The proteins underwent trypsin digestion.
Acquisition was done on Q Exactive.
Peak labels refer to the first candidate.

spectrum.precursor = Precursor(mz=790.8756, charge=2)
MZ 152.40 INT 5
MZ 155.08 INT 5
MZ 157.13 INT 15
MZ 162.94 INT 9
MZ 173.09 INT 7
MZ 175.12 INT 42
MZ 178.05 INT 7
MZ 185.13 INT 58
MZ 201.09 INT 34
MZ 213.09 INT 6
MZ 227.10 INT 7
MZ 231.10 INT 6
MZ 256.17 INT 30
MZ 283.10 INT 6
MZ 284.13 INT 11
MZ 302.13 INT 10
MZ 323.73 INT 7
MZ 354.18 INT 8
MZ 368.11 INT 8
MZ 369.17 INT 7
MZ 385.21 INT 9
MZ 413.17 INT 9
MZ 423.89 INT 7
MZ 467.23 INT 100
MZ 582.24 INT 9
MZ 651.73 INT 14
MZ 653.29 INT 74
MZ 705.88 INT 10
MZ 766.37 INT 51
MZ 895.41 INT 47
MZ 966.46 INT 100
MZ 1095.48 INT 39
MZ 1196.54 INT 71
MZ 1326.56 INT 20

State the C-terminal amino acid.
Arginine, symbol R.

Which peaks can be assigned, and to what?
157.13: a2, 173.09: AE-CO internal, 175.12: y1, 185.13: b2, 201.09: AE internal, 213.09: ET-H2O internal, 231.10: ET internal, 256.17: b3, 302.13: AET internal, 385.21: b4, 467.23: y3, 582.24: y4, 653.29: y5, 766.37: y6, 895.41: y7, 966.46: y8, 1095.48: y9, 1196.54: y10

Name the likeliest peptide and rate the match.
{"LAAETEAEIADYER": 0.99}